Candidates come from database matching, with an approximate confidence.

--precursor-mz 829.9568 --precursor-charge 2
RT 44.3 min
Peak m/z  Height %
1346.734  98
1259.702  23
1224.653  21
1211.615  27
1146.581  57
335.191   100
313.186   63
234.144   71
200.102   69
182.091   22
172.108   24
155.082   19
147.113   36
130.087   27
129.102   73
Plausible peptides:
1. QAISLAINRDEITSK (confidence 0.99)
Modifications: none; Formula: C70H123N21O25; Monoisotopic mass: 1657.8999 Da; Precursor error: -0.5 ppm; Explained intensity: 83%; Bond coverage: 6 of 14; Precursor neutral mass: 1657.899 Da
Marked peaks: 129.102 y1-H2O | 130.087 y1-NH3 | 147.113 y1 | 172.108 a2 | 182.091 b2-H2O | 200.102 b2 | 234.144 y2 | 313.186 b3 | 335.191 y3 | 1259.702 y11 | 1346.734 y12

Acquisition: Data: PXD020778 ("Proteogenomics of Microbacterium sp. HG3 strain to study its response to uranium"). In terms of species, the sample is from Microbacterium sp. The proteins had been digested by trypsin. What were the spectra measured on? Q Exactive HF.